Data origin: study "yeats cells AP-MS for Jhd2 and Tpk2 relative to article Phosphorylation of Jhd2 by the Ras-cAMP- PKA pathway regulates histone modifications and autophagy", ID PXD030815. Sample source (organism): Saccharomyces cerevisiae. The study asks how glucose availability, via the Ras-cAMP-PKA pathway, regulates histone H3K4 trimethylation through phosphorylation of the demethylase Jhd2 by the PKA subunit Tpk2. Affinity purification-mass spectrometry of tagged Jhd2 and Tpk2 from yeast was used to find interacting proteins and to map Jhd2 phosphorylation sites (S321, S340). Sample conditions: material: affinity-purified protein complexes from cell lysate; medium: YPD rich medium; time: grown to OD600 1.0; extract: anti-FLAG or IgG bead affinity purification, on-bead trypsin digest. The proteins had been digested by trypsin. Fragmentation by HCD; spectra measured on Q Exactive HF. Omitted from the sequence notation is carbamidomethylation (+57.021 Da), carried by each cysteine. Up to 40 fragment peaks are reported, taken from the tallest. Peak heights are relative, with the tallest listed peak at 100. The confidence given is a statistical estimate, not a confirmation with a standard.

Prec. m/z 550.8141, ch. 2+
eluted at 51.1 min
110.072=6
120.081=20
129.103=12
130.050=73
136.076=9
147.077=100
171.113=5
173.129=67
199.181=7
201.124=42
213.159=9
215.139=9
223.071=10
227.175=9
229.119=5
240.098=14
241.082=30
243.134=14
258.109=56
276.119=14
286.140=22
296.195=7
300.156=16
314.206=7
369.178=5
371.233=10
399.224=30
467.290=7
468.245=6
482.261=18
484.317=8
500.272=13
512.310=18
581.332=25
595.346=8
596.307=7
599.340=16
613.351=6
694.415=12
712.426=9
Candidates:
- TVIGEVLLEQ [very strong]
Modifications: none | Molecular formula: C49H85N11O17 | Calculated monoisotopic mass: 1099.6125 Da | Backbone bonds with an ion: 8 of 9 | Protein match: Citrate synthase, mitochondrial (CIT1, P00890) | Taxon: Saccharomyces cerevisiae | Cleavage: one end was not made by the enzyme | Order taken from the database: T1-V2
Labelled peaks:
110.072=6 unassigned
120.081=20 unassigned
129.103=12 unassigned
130.050=73 y1-NH3
136.076=9 unassigned
147.077=100 y1
171.113=5 internal-IG
173.129=67 a2
199.181=7 internal-LL-CO
201.124=42 b2
213.159=9 internal-VI
215.139=9 internal-LE-CO
223.071=10 unassigned
227.175=9 internal-LL
229.119=5 internal-EV
240.098=14 unassigned
241.082=30 unassigned
243.134=14 internal-LE
258.109=56 y2-H2O
276.119=14 y2
286.140=22 internal-GEV
296.195=7 b3-H2O
300.156=16 internal-IGE
314.206=7 b3
369.178=5 unassigned
371.233=10 b4
399.224=30 internal-VIGE
467.290=7 unassigned
468.245=6 unassigned
482.261=18 b5-H2O
484.317=8 unassigned
500.272=13 b5
512.310=18 unassigned
581.332=25 b6-H2O
595.346=8 unassigned
596.307=7 unassigned
599.340=16 b6
613.351=6 unassigned
694.415=12 b7-H2O
712.426=9 b7